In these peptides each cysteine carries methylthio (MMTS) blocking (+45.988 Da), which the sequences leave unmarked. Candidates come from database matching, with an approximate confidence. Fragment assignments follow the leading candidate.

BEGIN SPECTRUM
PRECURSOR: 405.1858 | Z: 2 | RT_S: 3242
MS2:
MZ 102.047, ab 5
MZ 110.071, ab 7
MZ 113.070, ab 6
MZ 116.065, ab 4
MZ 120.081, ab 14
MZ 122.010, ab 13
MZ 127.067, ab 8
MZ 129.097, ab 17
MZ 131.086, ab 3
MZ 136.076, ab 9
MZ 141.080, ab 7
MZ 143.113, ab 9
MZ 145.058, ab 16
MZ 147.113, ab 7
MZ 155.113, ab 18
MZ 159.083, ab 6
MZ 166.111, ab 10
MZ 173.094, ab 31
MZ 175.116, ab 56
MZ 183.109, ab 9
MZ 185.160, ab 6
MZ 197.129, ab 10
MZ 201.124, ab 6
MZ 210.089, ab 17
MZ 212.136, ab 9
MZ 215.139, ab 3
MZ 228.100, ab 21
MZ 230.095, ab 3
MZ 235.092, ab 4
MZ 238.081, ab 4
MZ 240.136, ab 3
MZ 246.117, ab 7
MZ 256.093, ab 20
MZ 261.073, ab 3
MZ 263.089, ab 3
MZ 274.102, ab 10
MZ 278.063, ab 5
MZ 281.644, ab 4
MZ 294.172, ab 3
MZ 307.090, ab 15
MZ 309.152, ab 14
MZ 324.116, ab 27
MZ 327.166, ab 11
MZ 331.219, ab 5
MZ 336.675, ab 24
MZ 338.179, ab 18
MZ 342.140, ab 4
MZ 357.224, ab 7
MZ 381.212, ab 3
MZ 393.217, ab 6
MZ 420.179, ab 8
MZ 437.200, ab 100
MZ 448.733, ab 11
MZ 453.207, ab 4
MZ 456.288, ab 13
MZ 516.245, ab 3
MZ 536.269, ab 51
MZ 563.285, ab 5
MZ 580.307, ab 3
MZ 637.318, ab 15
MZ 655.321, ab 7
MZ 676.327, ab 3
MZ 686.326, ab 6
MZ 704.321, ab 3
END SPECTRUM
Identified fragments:
- 324.116: y2 +CR
- 437.200: y3 +L
- 536.269: y4 +V
- 637.318: y5 +T
- 274.102: b3 +DGT
- 307.090: y2-NH3
- 676.327: y6-H2O
- 256.093: b3-H2O
- 201.124: int. TV
- 235.092: int. LC-CO
- 263.089: int. LC
Top candidate: DGTVLCR, probability 0.99
PTMs: only the fixed ones | Molecular formula: C31H56N10O11S2 | Calculated monoisotopic mass: 808.3571 Da | Error: -0.1 ppm | Bond coverage: 4 of 6 | Taxon: Gallus gallus | Residues whose order the peaks leave open: D1-G2, C6-R7

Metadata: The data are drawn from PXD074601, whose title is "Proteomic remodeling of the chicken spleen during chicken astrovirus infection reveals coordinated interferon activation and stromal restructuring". Source organism: Gallus gallus. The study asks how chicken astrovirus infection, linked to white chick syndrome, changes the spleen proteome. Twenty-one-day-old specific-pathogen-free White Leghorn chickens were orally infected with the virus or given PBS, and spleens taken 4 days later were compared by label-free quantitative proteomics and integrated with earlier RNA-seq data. Experimental condition: strain: specific-pathogen-free White Leghorn; material: spleen; time: 4 days post-infection. Protein digestion was performed with trypsin. Measurements were performed with Q Exactive as the instrument.